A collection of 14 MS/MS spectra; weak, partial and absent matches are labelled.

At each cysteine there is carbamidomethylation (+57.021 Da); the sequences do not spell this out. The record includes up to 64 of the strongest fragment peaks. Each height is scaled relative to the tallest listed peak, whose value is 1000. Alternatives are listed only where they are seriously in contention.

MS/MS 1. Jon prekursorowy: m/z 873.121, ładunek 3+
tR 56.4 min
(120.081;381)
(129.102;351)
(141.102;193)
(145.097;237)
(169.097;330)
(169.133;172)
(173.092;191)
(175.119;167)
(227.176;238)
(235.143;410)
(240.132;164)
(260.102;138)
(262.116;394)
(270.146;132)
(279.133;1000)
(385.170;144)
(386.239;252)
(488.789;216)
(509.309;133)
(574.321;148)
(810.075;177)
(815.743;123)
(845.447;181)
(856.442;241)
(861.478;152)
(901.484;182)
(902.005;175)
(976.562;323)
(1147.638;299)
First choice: TAPATDCVLALEEVGNPHNLGAIVR, 0.90
Monoisotopic mass: 2616.3330 Da
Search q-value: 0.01
Ion assignments: a2 at 145.097; b2 at 173.092; y1 at 175.119; b3 at 270.146; int PATD at 385.170; y9(2+) at 488.789; y11(2+) at 574.321; y9 at 976.562; y11 at 1147.638

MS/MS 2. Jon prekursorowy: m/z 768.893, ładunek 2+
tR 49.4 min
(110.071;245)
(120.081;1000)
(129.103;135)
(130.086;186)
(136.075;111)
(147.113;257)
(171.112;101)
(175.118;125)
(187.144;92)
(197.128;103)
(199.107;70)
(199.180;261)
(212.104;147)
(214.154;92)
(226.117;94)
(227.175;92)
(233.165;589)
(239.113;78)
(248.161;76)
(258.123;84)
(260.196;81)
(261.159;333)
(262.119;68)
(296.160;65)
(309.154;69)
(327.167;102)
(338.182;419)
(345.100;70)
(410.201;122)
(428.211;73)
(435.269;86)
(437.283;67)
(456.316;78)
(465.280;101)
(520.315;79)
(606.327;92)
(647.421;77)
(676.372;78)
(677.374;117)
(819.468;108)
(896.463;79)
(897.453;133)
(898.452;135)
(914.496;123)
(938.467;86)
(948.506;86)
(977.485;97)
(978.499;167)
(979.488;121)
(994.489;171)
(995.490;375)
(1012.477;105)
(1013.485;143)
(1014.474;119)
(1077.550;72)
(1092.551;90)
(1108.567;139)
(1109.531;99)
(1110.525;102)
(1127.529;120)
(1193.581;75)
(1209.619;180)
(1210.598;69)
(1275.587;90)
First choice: QLAM(ox)EEGDLVLFR, 0.80
Ion assignments: Imm-F at 120.081; y1 at 175.118; a2 at 214.154; b3-17 at 296.160; y3 at 435.269; y5 at 647.421; y7 at 819.468; y8 at 948.506; y9 at 1077.550

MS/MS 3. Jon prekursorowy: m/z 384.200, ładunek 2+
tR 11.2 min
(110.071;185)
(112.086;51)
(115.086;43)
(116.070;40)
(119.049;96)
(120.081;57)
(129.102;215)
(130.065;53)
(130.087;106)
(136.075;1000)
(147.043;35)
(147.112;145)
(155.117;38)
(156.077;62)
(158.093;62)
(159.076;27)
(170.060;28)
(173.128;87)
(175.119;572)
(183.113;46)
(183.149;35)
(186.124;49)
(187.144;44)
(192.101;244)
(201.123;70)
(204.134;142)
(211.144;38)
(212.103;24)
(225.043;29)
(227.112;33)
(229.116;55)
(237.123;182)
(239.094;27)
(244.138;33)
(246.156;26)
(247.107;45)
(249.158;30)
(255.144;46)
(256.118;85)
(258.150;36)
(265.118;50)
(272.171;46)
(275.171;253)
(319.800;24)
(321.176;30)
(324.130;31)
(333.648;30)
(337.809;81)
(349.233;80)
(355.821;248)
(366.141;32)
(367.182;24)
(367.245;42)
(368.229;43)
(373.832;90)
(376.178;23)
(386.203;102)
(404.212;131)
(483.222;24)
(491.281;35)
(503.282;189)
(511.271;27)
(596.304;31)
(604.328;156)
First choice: YTVEAGK, 0.98
Monoisotopic mass: 766.3861 Da
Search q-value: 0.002
Ion assignments: y1-18 at 129.102; y1-17 at 130.087; Imm-Y at 136.075; y1 at 147.112; int TV-28 at 173.128; int TV-18 at 183.113; y2-18 at 186.124; int TV at 201.123; y2 at 204.134; int VE at 229.116; a2 at 237.123; b2-18 at 247.107; b2 at 265.118; y3 at 275.171; y4-18 at 386.203; y4 at 404.212; y5 at 503.282; y6 at 604.328

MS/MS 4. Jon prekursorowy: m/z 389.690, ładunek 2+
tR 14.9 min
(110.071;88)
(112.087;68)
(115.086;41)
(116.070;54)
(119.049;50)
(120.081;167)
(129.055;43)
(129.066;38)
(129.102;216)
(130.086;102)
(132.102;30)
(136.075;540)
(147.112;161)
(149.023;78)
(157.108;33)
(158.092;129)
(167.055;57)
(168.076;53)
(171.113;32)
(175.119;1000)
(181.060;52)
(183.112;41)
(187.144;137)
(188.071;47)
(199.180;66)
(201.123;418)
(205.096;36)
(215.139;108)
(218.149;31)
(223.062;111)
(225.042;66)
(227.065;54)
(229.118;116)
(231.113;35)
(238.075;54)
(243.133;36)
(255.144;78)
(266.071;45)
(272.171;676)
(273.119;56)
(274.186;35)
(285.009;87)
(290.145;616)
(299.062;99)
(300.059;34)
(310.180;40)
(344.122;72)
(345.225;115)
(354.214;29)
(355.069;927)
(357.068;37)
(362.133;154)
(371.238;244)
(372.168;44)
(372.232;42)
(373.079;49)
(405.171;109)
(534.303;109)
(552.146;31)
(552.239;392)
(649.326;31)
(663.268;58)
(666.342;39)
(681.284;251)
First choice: unidentified

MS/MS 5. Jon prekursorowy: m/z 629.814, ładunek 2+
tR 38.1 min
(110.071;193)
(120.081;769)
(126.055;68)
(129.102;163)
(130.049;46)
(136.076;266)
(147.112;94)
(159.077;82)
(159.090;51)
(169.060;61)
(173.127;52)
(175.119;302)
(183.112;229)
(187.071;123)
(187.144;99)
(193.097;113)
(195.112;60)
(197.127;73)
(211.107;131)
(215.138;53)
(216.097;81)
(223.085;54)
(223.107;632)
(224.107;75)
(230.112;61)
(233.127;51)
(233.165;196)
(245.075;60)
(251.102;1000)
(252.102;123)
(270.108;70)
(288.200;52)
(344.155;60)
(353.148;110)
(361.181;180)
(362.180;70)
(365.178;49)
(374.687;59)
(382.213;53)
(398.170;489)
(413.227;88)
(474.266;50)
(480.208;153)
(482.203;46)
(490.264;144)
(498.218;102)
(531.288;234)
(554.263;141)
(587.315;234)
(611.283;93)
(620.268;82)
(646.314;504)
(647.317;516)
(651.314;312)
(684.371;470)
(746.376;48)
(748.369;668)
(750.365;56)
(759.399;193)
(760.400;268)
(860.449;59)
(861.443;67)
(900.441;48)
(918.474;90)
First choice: SYFIPPPYM(ox)K, 0.90
Monoisotopic mass: 1257.6104 Da
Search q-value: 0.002
Ion assignments: Imm-F at 120.081; y1-18 at 129.102; Imm-Y at 136.076; y1 at 147.112; int PP at 195.112; a2 at 223.107; b2 at 251.102; y6(2+) at 374.687; b3 at 398.170; y4-64 at 490.264; y4 at 554.263; y5-64 at 587.315; y5 at 651.314; y6-64 at 684.371; y6 at 748.369; y7 at 861.443

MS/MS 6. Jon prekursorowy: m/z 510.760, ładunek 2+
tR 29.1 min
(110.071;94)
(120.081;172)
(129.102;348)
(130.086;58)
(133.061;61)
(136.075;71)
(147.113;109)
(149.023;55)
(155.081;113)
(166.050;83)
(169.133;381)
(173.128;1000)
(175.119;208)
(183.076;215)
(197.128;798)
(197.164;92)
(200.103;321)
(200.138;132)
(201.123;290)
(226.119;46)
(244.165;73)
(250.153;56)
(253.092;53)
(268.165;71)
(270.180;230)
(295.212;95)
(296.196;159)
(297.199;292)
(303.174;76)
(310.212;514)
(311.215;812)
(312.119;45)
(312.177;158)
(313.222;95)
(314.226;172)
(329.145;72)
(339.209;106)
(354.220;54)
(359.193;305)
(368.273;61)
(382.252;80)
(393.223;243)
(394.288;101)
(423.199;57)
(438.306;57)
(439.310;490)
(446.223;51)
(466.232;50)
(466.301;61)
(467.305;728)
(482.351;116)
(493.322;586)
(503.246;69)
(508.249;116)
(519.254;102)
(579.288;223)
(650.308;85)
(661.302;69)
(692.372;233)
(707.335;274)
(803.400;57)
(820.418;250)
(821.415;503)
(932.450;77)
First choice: AQELADAFR, 0.98
Monoisotopic mass: 1019.5036 Da
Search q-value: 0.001
Ion assignments: Imm-F at 120.081; y1 at 175.119; b2-17 at 183.076; b2 at 200.103; b3-17 at 312.119; b3 at 329.145; y3 at 393.223; y8-18(2+) at 466.232; y4 at 508.249; y5 at 579.288; y6 at 692.372; y7-18 at 803.400; y7 at 821.415; y8-17 at 932.450

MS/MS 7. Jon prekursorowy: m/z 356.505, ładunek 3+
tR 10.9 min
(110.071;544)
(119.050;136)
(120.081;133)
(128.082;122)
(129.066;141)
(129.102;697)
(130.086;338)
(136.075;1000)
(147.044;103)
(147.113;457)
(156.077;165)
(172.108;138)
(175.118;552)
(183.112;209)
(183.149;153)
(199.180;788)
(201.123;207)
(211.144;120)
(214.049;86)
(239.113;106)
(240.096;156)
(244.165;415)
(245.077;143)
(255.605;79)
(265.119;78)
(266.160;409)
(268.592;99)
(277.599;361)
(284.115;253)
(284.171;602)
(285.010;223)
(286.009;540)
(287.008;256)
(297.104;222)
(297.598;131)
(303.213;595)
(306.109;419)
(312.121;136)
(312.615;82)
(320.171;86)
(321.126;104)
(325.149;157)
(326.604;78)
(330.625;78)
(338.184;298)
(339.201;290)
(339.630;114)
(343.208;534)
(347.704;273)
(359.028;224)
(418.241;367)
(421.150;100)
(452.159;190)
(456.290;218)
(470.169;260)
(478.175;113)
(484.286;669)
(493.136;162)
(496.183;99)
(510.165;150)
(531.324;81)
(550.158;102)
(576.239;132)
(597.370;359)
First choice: unknown

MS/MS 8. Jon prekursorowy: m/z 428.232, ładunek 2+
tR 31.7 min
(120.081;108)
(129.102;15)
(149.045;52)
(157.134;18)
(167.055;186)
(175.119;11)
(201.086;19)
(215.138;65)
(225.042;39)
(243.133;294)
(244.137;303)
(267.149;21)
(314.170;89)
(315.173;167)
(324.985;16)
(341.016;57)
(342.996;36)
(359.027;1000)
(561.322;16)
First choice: FFATLEK, 0.55
Ion assignments: Imm-F at 120.081; y1-18 at 129.102; a2 at 267.149; y5 at 561.322

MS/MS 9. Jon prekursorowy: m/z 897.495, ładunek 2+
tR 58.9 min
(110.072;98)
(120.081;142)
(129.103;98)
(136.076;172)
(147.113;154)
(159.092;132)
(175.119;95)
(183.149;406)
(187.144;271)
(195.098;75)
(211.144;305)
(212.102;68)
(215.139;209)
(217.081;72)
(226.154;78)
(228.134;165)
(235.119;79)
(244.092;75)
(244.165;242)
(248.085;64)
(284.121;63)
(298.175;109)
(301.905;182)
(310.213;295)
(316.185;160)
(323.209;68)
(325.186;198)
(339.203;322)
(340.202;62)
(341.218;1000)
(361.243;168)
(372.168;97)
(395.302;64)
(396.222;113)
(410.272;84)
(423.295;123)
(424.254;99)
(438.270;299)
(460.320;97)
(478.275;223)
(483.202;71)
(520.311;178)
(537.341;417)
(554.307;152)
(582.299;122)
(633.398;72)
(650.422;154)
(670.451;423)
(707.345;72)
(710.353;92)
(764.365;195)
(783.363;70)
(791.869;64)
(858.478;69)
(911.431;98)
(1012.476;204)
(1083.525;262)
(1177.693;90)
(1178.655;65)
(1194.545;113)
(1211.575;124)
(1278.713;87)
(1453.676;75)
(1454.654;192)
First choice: unknown

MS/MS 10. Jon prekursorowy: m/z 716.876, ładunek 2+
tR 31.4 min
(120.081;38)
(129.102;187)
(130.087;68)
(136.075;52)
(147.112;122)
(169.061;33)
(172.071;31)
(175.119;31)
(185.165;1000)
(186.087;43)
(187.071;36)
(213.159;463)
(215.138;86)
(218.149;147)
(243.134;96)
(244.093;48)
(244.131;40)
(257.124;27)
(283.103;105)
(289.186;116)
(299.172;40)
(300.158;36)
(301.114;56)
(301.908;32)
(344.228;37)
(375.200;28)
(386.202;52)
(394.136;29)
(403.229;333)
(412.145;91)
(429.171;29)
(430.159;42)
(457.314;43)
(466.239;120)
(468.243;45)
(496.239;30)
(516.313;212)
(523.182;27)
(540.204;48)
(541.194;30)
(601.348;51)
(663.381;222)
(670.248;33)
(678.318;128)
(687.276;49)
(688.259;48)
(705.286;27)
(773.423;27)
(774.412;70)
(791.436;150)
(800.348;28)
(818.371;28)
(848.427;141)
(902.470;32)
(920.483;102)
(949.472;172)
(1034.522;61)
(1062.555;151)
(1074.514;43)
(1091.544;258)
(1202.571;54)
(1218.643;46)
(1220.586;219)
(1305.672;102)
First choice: no confident match

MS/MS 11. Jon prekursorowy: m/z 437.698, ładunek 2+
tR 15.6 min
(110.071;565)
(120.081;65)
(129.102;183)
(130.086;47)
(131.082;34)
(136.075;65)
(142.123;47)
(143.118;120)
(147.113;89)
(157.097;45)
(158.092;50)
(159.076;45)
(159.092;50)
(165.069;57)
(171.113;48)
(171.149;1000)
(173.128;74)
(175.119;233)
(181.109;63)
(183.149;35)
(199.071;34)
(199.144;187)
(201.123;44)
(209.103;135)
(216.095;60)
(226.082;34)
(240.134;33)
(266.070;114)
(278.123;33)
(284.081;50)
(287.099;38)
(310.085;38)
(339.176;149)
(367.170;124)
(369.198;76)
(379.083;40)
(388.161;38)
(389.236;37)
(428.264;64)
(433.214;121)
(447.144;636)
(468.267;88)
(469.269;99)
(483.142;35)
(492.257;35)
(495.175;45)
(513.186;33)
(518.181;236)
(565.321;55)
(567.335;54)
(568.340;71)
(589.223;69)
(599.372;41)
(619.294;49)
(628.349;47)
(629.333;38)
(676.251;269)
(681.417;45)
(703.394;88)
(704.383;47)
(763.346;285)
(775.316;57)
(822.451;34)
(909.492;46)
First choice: no confident match

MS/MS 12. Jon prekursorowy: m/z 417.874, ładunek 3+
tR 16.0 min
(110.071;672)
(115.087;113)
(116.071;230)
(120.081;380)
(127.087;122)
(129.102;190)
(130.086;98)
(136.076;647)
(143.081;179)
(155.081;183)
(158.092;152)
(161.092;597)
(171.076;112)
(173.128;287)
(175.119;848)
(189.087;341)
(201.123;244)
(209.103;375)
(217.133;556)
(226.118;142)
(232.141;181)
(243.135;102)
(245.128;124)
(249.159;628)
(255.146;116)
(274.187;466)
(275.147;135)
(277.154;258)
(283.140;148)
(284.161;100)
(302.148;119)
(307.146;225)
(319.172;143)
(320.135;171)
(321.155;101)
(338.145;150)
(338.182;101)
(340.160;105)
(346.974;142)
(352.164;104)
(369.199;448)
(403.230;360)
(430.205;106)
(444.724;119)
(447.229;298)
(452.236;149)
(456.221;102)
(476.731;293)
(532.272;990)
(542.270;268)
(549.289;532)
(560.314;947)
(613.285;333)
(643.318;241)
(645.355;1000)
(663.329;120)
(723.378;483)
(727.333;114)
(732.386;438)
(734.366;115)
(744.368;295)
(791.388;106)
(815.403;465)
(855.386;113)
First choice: VEAHATTGFYR, 0.98
Monoisotopic mass: 1250.6044 Da
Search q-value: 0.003
Ion assignments: Imm-H at 110.071; Imm-F at 120.081; Imm-Y at 136.076; y1-17 at 158.092; y1 at 175.119; a2 at 201.123; int EAH-18 at 320.135; y2-17 at 321.155; int EAH at 338.145; y2 at 338.182; y8(2+) at 476.731; y4 at 542.270; y5 at 643.318; y6-17 at 727.333; y6 at 744.368; y7 at 815.403

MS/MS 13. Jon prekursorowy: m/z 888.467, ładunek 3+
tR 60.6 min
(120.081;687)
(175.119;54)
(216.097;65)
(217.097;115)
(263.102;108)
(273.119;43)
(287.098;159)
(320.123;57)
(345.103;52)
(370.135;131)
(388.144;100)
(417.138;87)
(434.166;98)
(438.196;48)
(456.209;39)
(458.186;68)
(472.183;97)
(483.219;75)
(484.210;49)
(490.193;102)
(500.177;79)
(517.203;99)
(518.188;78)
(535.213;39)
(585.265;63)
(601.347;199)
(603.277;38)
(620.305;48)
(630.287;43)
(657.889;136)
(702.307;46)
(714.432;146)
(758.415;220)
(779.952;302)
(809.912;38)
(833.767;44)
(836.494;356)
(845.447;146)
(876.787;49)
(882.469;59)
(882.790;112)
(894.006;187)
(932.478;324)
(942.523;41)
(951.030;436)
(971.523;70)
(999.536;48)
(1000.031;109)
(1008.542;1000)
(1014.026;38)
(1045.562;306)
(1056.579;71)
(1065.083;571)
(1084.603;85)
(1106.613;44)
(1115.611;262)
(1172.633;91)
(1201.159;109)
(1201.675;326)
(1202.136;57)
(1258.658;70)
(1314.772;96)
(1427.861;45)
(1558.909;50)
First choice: no reliable match

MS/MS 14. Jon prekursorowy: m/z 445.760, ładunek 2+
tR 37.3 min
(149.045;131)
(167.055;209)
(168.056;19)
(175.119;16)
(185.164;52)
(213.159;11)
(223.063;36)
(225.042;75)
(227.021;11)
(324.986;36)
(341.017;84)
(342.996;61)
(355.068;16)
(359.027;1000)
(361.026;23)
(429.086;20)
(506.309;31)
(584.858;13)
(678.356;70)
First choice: VIGDAFLR, 0.60
Ion assignments: y1 at 175.119; a2 at 185.164; b2 at 213.159; y4 at 506.309; y6 at 678.356

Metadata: Proteins were cut into peptides with trypsin. Precursors were fragmented using HCD; instrument: Q Exactive.